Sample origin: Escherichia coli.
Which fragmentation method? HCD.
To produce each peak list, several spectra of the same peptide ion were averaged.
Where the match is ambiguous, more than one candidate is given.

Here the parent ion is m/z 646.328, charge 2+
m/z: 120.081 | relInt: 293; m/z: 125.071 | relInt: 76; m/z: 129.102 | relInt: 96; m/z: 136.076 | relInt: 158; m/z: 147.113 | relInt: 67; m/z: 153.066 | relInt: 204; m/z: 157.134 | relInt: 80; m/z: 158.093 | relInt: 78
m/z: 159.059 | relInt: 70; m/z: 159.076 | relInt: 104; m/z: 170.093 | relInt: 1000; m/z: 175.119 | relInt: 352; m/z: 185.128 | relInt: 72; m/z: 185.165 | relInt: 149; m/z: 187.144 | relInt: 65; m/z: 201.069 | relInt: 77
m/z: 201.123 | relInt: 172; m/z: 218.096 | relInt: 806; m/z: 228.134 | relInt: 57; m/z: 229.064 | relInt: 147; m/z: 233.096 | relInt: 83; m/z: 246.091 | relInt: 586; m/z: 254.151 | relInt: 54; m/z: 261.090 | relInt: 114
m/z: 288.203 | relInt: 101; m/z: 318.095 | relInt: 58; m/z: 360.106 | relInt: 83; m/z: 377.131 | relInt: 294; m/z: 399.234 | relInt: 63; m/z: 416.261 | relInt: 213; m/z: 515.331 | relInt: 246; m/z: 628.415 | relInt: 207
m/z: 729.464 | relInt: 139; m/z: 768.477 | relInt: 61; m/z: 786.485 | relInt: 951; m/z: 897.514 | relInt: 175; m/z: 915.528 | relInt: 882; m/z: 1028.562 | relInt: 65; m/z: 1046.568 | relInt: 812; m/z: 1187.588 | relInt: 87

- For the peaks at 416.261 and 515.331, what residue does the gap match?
  The peaks are 99.070 apart, matching valine (V) with residue mass 99.068.

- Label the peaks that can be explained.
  [(175.119, "y1 +R"), (288.203, "y2 +I"), (416.261, "y3 +Q"), (515.331, "y4 +V"), (628.415, "y5 +L"), (729.464, "y6 +T"), (786.485, "y7 +G"), (915.528, "y8 +E"), (1046.568, "y9 +M"), (246.091, "b2 +NM"), (377.131, "b3 +M"), (158.093, "y1-NH3"), (399.234, "y3-NH3"), (768.477, "y7-H2O"), (897.514, "y8-H2O"), (1028.562, "y9-H2O"), (229.064, "b2-NH3"), (360.106, "b3-NH3"), (218.096, "a2"), (159.076, "internal-GT"), (228.134, "internal-VQ"), (233.096, "internal-ME-CO"), (261.090, "internal-ME")]

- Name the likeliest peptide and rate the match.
  - NMMEGTLVQIR	99%

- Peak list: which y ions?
  y1, y2, y3, y4, y5, y6, y7, y8 and y9.

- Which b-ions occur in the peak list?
  b2 and b3.

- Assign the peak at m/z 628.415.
  The ion y5 accounts for m/z 628.415: the last 5 residues (LVQIR), charge 1+.

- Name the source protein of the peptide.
  Fumarate reductase flavoprotein subunit (frdA, P00363), residues 175 to 185.